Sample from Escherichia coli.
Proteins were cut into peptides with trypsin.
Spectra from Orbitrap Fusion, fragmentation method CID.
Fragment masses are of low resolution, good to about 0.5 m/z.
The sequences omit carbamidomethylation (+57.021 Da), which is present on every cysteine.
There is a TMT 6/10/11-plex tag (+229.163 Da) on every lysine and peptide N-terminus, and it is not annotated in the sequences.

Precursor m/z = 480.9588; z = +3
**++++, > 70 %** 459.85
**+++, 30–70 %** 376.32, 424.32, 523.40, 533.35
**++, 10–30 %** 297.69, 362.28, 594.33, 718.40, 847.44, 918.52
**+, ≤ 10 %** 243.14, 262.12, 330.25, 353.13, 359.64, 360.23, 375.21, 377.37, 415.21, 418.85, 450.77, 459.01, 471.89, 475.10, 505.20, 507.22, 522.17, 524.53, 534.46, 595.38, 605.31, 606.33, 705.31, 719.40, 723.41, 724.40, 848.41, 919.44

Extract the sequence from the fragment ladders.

Precursor neutral mass is 1439.855 Da (m/z 480.9588, charge state 3+).

Take water plus a proton (19.018) as the start and read the y series from the C-terminus:
y1 376.32: +357.30 = K(+229.16)
y2 523.40: +147.08 = F
y3 594.33: +70.93 = A
y4 723.41: +129.08 = E
The gap from the last y ion to the whole peptide (MH+) is 717.45, which corresponds to a gap consistent with K(+229.16) + M, after taking off the terminal +229.16

From the N-terminus, the b series, with one proton (1.007) as its origin:
b ion 605.31: +604.30 = an unassigned stretch
b ion 718.40: +113.09 = L/I
b ion 847.44: +129.04 = E
b ion 918.52: +71.08 = A
MH+ minus water minus the last b ion: 504.33 = a gap consistent with F + K(+229.16), or K(+229.16) + M(+15.99)

From these steps alone: {604.30}LEAFK. Mass does not tell L from I, so L stands for either.

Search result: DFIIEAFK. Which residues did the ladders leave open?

(tmt)-DFI accounts for the 604.30 gap (calc. 604.342).
Peptide mass: 1439.843 Da (calculated).

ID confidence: 99%
Ions assigned:
- y_2++, 262.12
- y_3++, 297.69
- b_4++, 359.64
- y_4++, 362.28
- y_1, 376.32
- y_1 isotope, 377.37
- y_5++, 418.85
- b_5++, 424.32
- b_6++, 459.85
- y_2, 523.40
- y_2 isotope, 524.53
- b_7++, 533.35
- y_3, 594.33
- y_3 isotope, 595.38
- b_3, 605.31
- b_3 isotope, 606.33
- b_4, 718.40
- b_4 isotope, 719.40
- y_4, 723.41
- y_4 isotope, 724.40
- b_5, 847.44
- b_5 isotope, 848.41
- b_6, 918.52
- b_6 isotope, 919.44